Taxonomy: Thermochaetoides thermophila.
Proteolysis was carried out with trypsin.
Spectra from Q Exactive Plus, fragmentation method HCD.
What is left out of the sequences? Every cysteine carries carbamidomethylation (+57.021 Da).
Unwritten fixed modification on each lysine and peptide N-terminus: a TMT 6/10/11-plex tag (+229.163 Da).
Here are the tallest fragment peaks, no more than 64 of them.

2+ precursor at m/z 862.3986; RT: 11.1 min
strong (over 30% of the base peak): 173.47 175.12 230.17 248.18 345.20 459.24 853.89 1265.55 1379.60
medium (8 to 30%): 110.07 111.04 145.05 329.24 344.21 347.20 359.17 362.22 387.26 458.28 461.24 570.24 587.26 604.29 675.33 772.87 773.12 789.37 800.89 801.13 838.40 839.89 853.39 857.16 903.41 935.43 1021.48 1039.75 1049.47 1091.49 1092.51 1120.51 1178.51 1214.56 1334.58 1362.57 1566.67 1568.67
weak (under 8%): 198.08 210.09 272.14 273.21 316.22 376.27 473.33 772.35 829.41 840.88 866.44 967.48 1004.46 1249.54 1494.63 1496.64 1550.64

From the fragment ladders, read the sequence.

The precursor appears at m/z 862.3986 with charge 2+; its neutral mass is 1722.783 Da.

The y-ion series, read from the C-terminus, with a start of 19.018 (water plus a proton):
y1 175.12: +156.10 = R
y 604.29: +429.17 = an open gap
y 675.33: +71.04 = A
y 789.37: +114.04 = N
y 903.41: +114.04 = N
y 1004.46: +101.05 = T
y 1091.49: +87.03 = S
y 1178.51: +87.02 = S
y 1265.55: +87.04 = S
y 1379.60: +114.05 = N
From the last y ion to the whole peptide (MH+): 344.19 = a gap consistent with D, after taking off the terminal +229.16

b series, read from the N-terminus, beginning at a proton (1.007):
b1 345.20: +344.19 = a gap consistent with D, after taking off the terminal +229.16
b2 459.24: +114.04 = N
b 935.43: +476.19 = an open gap
b 1049.47: +114.04 = N
b 1120.51: +71.04 = A

So far the sequence reads <344.19>NSSSTNNA<429.17>R, with masses in place of the unread parts.

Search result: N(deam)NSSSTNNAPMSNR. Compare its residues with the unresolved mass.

344.19 = (tmt)-N(deam) (calculated 344.190)
429.17 = PMSN (calculated 429.168)
The peptide's calculated mass is 1722.779 Da.

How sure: 95%
Also possible: NN(deam)SSSTNNAPMSNR, probability 5%
Peaks accounted for (top candidate):
- y1, 175.12
- y5, 604.29
- y6, 675.33
- y7, 789.37
- y8, 903.41
- y9, 1004.46
- y10, 1091.49
- y11, 1178.51
- y12, 1265.55
- y13, 1379.60
- b1, 345.20
- b2, 459.24
- b7, 935.43
- b8, 1049.47
- b9, 1120.51
- y2-NH3, 272.14
- y3-NH3, 359.17
- y5-NH3, 587.26
- y7-NH3, 772.35
- y13-NH3, 1362.57
- a8, 1021.48
- a9, 1092.51
- precursor-H2O(2+), 853.39
- precursor-NH3(2+), 853.89
- intact tag, 230.17